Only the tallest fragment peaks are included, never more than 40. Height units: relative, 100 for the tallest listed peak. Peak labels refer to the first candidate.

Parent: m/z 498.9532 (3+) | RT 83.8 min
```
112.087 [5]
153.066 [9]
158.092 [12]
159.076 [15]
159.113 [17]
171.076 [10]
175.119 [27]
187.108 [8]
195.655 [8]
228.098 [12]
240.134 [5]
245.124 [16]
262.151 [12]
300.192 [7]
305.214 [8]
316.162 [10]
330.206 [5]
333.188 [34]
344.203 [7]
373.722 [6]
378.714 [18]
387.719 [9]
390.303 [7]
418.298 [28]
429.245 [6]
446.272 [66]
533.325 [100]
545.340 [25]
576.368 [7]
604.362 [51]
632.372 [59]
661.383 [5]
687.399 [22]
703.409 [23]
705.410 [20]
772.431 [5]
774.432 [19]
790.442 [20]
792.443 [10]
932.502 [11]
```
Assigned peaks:
533.325  b2
446.272  y4
632.372  y6
604.362  b3
333.188  y3
418.298  b1
175.119  y1
545.340  y5
703.409  y7
687.399  b4-H2O
705.410  b4
790.442  y8
774.432  b5-H2O
159.113  internal SV-CO
245.124  y2-NH3
159.076  internal SA
158.092  y1-NH3
262.151  y2
932.502  b7-H2O
792.443  b5
316.162  y3-NH3
187.108  internal SV
305.214  cleaved tag
576.368  a3
390.303  a1
300.192  internal SVL
429.245  y4-NH3
772.431  y8-H2O
112.087  Imm-R-NH3
Candidates: {"[TMTpro]-IDATSASVLASR": "99%"}
Calculated monoisotopic mass: 1493.8374 Da | Intensity explained: 87% | Bond coverage: 11 of 11 | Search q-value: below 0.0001 | Source protein: Protein disulfide-isomerase A4 (PDIA4, P13667) | Protein positions: 120-131 | Residues whose order the peaks leave open: none

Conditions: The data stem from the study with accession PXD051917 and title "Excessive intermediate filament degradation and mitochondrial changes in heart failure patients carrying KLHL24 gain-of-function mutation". The sample was sourced from Homo sapiens. The sample was digested using trypsin. Mass spectrometer: Orbitrap Exploris 480. Fragmentation method: HCD.